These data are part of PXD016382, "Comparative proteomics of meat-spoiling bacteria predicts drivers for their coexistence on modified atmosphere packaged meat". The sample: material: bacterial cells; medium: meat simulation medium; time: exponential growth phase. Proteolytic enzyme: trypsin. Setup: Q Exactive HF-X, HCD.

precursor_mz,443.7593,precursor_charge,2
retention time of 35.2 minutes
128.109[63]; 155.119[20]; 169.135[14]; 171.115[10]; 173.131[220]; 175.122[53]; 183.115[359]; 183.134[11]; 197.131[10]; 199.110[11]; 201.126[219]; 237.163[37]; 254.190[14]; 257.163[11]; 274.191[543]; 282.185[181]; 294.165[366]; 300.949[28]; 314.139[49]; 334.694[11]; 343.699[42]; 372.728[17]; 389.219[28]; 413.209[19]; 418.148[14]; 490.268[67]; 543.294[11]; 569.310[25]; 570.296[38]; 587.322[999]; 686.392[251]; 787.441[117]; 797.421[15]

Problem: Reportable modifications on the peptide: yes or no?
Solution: No.

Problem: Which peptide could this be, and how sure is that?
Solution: {"VTVPTDVR": 0.99}

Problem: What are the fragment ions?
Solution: y5 (587.322), y2 (274.191), y5(2+) (294.165), b2-H2O (183.115), y6 (686.392), a2 (173.131), b2 (201.126), b3-H2O (282.185), y7 (787.441), y4 (490.268), y1 (175.122), internal PTD (314.139), y6(2+) (343.699), y5-NH3 (570.296), y3 (389.219), y5-H2O (569.310), internal VPTD (413.209), internal VP-CO (169.135), internal PT (199.110), y6-H2O(2+) (334.694), y2-NH3 (257.163), internal PT-CO (171.115), internal VP (197.131)

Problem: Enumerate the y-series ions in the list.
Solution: y1, y2, y3, y4, y5, y6 and y7.